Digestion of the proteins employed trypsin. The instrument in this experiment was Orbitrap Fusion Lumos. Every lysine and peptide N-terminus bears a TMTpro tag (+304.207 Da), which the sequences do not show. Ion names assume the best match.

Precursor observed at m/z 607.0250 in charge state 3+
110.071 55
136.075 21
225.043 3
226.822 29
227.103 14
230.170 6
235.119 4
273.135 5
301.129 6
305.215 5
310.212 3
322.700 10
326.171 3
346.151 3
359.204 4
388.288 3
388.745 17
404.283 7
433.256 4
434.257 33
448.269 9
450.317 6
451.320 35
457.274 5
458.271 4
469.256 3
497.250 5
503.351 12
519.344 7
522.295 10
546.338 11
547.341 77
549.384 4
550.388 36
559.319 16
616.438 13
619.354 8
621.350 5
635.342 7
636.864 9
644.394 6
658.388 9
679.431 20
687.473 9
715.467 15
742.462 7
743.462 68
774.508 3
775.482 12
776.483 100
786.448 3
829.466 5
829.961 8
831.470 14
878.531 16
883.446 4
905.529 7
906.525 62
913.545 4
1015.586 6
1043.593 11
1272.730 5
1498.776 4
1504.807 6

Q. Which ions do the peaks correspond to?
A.
- 110.071: immonium H
- 136.075: immonium Y
- 227.103: internal PE
- 235.119: internal HP
- 273.135: internal YH-CO
- 301.129: internal YH
- 305.215: intact tag
- 310.212: internal IPV
- 326.171: internal PEV
- 388.745: y4 2+
- 434.257: b1
- 448.269: y5-H2O 2+
- 451.320: y1
- 457.274: y5 2+
- 497.250: internal PVYH
- 519.344: a2
- 522.295: b6 2+
- 547.341: b2
- 550.388: y2
- 635.342: b8 2+
- 636.864: y8 2+
- 644.394: b3
- 679.431: y3
- 715.467: a4
- 743.462: b4
- 776.483: y4
- 878.531: a5
- 906.525: b5
- 913.545: y5
- 1015.586: a6
- 1043.593: b6
- 1272.730: y8

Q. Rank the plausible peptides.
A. EIPVYHPEVK [high, 99%]

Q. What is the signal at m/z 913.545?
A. The peak at m/z 913.545 is y5: the last 5 residues (HPEVK), charge 1+.

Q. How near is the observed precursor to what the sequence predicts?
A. The expected m/z is 607.0252, making the error -0.3 ppm.